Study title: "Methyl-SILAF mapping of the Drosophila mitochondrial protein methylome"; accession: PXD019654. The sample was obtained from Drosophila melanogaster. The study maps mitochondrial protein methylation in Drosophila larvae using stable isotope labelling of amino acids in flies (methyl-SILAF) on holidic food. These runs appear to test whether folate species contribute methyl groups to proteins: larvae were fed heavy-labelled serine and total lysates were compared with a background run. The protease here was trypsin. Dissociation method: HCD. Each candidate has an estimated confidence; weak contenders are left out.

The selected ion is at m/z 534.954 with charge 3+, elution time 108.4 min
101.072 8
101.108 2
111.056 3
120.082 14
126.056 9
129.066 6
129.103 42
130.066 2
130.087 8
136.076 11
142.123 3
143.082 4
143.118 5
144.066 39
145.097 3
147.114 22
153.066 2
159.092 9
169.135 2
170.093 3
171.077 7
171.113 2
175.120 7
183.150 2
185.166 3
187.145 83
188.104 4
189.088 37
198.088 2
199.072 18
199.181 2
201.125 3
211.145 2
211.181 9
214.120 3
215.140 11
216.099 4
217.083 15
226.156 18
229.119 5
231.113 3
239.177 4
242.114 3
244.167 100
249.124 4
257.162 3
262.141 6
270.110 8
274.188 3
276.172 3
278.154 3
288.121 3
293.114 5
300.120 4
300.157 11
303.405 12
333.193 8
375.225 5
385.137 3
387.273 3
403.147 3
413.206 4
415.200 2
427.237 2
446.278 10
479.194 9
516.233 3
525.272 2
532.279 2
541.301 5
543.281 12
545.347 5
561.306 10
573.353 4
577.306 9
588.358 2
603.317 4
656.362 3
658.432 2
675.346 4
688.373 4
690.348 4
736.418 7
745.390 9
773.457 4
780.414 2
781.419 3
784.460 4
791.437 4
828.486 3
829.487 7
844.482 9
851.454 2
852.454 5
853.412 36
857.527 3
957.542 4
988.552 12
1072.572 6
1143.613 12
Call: DTADLVGFKLPSDPK (0.99)
Chemical formula: C72H115N17O24
Backbone bonds with an ion: 10 of 14
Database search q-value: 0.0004
Observed mass: 1601.840 Da
Residues the ladder does not order: D1-T2, G7-F8, P11-D13
Fragment matches: imm(K) at 101.108, imm(F) at 120.082, y1-H2O at 129.103, y1-NH3 at 130.087, y1 at 147.114, a2 at 189.088, b2-H2O at 199.072, b2 at 217.083, y2-H2O at 226.156, y2 at 244.167, b3-H2O at 270.110, b3 at 288.121, int(PSD) at 300.120, int(ADL) at 300.157, int(GFK) at 333.193, b4-H2O at 385.137, b4 at 403.147, int(LPSD) at 413.206, int(GFKL) at 446.278, b5 at 516.233, y5-H2O at 525.272, y5 at 543.281, y6 at 656.362, y7 at 784.460, y9 at 988.552